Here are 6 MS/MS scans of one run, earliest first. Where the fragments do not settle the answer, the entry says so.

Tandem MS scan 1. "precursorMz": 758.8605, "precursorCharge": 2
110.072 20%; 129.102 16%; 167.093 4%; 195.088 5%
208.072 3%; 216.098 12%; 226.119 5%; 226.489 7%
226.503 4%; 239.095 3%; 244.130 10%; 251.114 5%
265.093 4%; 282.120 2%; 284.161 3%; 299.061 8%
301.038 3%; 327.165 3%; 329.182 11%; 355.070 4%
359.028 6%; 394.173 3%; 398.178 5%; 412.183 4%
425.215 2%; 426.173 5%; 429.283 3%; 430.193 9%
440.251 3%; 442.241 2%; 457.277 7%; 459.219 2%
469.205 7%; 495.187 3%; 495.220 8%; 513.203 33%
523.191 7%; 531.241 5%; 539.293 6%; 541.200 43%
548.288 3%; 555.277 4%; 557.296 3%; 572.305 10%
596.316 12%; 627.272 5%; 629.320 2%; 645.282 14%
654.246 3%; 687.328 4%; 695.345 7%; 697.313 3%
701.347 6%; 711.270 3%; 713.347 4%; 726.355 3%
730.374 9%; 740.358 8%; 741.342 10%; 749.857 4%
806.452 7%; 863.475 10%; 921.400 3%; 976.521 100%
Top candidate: DGSSGHP(+15.99)GPIGPP(+15.99)GPR
ID confidence: moderate
Measured neutral mass: 1515.706 Da
Peak labels:
imm H: 110.072
internal GH-28: 167.093
internal GH: 195.088
internal HP(+15.99): 251.114
internal SGH: 282.120
y4-17: 425.215
y4: 442.241
a6: 513.203
b6-18: 523.191
y5: 539.293
b6: 541.200
y11^2+: 557.296
y6: 596.316
y13^2+: 629.320
b7: 654.246
y15^2+: 701.347
b8: 711.270
prec-18^2+: 749.857
y8: 806.452
y9: 863.475
b10: 921.400
y10: 976.521

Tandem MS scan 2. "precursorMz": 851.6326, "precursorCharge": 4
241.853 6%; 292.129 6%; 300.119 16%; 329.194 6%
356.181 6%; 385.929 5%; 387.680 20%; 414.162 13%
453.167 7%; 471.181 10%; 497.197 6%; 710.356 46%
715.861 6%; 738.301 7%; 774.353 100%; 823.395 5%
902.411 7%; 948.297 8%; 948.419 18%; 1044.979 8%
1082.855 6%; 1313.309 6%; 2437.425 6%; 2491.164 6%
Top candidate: GFSGLDGAKGDTGP(+15.99)AGP(+15.99)KGEP(+15.99)GSP(+15.99)GENGAP(+15.99)GQM(+15.99)GPR
ID confidence: very weak
Measured neutral mass: 3402.501 Da
Peak labels:
b3: 292.129
internal GEP(+15.99): 300.119
y3: 329.194
y7^2+: 387.680
internal P(+15.99)GEN: 414.162
internal P(+15.99)GENG: 471.181
y7-64: 710.356
y7: 774.353
b18^2+: 823.395
y9: 902.411
b23^2+: 1044.979

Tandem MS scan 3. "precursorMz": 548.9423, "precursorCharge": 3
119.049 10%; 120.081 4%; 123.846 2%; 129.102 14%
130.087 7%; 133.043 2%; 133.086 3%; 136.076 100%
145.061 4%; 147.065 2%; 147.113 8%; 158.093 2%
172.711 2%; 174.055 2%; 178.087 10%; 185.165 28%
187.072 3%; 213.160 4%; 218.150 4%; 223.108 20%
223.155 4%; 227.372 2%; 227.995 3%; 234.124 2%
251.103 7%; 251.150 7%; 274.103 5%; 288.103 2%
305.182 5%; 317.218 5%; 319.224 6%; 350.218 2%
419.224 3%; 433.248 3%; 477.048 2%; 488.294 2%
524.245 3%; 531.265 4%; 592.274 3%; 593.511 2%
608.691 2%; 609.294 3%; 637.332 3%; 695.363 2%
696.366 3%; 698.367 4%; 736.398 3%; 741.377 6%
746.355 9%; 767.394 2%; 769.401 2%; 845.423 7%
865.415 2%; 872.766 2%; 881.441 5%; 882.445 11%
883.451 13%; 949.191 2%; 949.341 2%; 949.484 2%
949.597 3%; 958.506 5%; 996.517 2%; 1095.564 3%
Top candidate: YSGELHLVHW(+3.99)NSAK
ID confidence: strong
Modified residues: oxidation to kynurenine on W10
Molecular formula: C74H109N21O22
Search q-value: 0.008
Measured neutral mass: 1643.805 Da
Peak labels:
y1-18: 129.102
y1-17: 130.087
imm Y: 136.076
internal SG: 145.061
y1: 147.113
internal LV-28: 185.165
internal GE: 187.072
internal LV: 213.160
y2: 218.150
a2: 223.108
internal LH-28: 223.155
b2: 251.103
internal LH: 251.150
internal SGE: 274.103
y3: 305.182
internal HLV: 350.218
y4: 419.224
y5-17: 592.274
y5: 609.294
y13^2+: 741.377
y6: 746.355
y7: 845.423
b8-18: 881.441
y8: 958.506
y9: 1095.564

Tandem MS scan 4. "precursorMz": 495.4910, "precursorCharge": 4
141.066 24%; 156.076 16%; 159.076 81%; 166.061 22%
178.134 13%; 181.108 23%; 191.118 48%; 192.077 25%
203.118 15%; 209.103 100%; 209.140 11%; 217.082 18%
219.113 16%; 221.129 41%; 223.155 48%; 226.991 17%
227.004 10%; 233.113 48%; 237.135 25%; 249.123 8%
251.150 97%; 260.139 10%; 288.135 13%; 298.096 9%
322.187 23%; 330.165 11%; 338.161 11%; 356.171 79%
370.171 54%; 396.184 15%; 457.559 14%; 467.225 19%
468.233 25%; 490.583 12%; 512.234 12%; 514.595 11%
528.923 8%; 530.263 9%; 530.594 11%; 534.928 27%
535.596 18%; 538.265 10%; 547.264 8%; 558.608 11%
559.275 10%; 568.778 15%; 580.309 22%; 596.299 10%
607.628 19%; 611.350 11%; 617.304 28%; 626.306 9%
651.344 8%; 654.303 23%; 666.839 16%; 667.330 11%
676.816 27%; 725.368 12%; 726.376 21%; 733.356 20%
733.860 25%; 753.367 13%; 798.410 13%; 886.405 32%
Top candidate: GTFAHLSELHC(+57.02)DKLHVD
ID confidence: very strong
Modified residues: carbamidomethylation on C11
Molecular formula: C86H131N25O27S
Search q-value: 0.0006
Measured neutral mass: 1977.935 Da
Peak labels:
b2-18: 141.066
b2: 159.076
y2: 233.113
b3-18: 288.135
internal AHL: 322.187
internal LSE: 330.165
internal FAH: 356.171
y3: 370.171
internal HLSE: 467.225
y8^2+: 512.234
y13^3+: 534.928
b10-18^2+: 538.265
y14^3+: 558.608
y9^2+: 568.778
y15^3+: 607.628
y5: 611.350
y11^2+: 676.816
y6: 726.376
y12^2+: 733.356
y12^2+ M+1: 733.860
y7: 886.405

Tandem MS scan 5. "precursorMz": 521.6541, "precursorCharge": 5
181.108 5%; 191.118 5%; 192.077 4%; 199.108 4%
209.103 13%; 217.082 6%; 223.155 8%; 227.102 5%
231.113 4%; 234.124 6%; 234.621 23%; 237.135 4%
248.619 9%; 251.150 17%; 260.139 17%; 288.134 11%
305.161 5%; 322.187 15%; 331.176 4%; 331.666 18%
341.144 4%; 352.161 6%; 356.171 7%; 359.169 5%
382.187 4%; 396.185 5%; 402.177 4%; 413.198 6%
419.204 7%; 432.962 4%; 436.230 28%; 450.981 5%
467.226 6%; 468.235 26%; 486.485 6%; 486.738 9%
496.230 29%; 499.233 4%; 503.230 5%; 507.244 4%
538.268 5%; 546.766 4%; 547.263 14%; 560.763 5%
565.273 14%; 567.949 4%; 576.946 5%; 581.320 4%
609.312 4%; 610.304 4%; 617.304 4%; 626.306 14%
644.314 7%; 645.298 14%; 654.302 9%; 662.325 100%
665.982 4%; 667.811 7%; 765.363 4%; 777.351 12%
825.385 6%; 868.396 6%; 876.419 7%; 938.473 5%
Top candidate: GT(-18.01)FAHLSELHC(+57.02)DKLHVDPENFR
ID confidence: moderate
Measured neutral mass: 2603.234 Da
Peak labels:
internal AH-28: 181.108
internal PE-28: 199.108
internal AH: 209.103
internal SE: 217.082
internal HL-28: 223.155
internal PE: 227.102
internal T(-18.01)F: 231.113
internal HV: 237.135
b5^2+: 248.619
internal HL: 251.150
a3: 260.139
b3: 288.134
b6^2+: 305.161
y2: 322.187
a4: 331.176
y5^2+: 331.666
internal PEN: 341.144
internal HVD: 352.161
internal FAH: 356.171
b4: 359.169
b8^2+: 413.198
y3-17: 419.204
y3: 436.230
internal HLSE: 467.226
a5: 468.235
b5: 496.230
y8^2+: 507.244
b10^2+: 538.268
y4-18: 547.263
y4: 565.273
b15^3+: 576.946
a6: 581.320
b6: 609.312
y5-18: 644.314
y5-17: 645.298
y5: 662.325
y16^3+: 665.982
y12^2+: 765.363
y6: 777.351
b8: 825.385
y7: 876.419
b9: 938.473

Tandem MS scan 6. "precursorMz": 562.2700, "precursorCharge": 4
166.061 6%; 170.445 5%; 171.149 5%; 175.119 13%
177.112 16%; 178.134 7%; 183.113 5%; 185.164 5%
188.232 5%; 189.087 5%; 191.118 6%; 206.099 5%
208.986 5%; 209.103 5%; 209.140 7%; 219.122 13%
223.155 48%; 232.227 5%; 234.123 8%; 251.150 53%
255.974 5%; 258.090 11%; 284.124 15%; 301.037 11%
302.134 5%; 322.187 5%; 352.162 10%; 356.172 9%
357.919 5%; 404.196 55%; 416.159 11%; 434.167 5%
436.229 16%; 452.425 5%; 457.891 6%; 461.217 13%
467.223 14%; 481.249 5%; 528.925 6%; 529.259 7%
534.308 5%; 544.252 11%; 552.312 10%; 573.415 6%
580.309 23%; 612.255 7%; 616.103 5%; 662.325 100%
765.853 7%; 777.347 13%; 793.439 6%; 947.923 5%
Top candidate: HLSELHC(+57.02)DKLHVDPENFR
ID confidence: strong
Modified residues: carbamidomethylation on C7
Molecular formula: C97H148N30O30S
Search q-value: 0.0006
Measured neutral mass: 2245.051 Da
Peak labels:
y1: 175.119
a2: 223.155
b2: 251.150
y2: 322.187
internal HVD: 352.162
y3: 436.229
b4: 467.223
b13^3+: 528.925
b13^3+ M+1: 529.259
a5: 552.312
b5: 580.309
y5: 662.325
y6: 777.347

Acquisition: The sample under study is from Rattus norvegicus. Conditions of this sample: strain: Wistar; material: cerebrospinal fluid extracellular vesicles; extract: size-exclusion EV isolation, RIPA lysis, tryptic digest. The proteins had been digested by trypsin. The mass spectrometer used for acquisition was Q Exactive HF-X.